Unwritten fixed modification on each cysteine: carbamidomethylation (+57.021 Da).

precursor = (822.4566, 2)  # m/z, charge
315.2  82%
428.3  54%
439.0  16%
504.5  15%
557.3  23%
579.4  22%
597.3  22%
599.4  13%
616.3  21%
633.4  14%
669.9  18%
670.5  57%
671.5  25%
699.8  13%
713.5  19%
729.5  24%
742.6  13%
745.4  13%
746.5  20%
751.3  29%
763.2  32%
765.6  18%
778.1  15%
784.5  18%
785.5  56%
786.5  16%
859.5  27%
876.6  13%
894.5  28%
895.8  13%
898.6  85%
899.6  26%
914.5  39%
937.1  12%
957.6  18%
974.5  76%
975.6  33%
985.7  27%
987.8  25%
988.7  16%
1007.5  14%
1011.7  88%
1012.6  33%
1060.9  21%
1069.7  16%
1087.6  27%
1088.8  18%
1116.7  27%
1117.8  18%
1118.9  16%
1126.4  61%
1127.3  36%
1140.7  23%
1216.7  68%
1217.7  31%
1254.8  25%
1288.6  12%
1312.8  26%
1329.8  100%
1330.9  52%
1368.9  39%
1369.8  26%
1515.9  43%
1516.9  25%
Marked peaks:
315.2: y3+
428.3: y4+
557.3: y5+
616.3: b5-NH3+
633.4: b5+
670.5: y6+
671.5: y6+ isotope
729.5: b6-NH3+
746.5: b6+
785.5: y7+
786.5: y7+ isotope
859.5: b7+
898.6: y8+
899.6: y8+ isotope
957.6: b8-NH3+
974.5: b8+
975.6: b8+ isotope
1011.7: y9+
1012.6: y9+ isotope
1069.7: b9-H2O+
1087.6: b9+
1088.8: b9+ isotope
1140.7: y10+
1216.7: b10+
1217.7: b10+ isotope
1254.8: y11+
1312.8: b11-NH3+
1329.8: b11+
1330.9: b11+ isotope
1368.9: y12+
1369.8: y12+ isotope
1515.9: y13+
1516.9: y13+ isotope
Plausible peptides:
#1 KFNNEILDIELPAK (0.99)
Formula: C75H122N18O23
Theoretical neutral mass: 1642.8930 Da
Precursor error: +3.4 ppm
Explained intensity: 67%
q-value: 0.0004
Precursor neutral mass: 1642.899 Da
Order not fixed by the main ion series: P12-K14

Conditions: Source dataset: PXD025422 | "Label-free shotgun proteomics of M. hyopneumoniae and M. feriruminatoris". The study covers Mesomycoplasma hyopneumoniae 232 and Mycoplasma feriruminatoris. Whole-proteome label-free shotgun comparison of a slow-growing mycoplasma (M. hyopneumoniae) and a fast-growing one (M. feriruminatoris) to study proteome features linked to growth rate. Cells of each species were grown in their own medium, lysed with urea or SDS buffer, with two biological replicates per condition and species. The sample: strain: 232; material: cells; medium: Hayflick medium without glucose with 0.5% sodium pyruvate; time: 48 h growth. Cleavage enzyme: trypsin. Instrument = LTQ Orbitrap Velos; fragmentation = CID. Fragment tolerance: 0.5 m/z.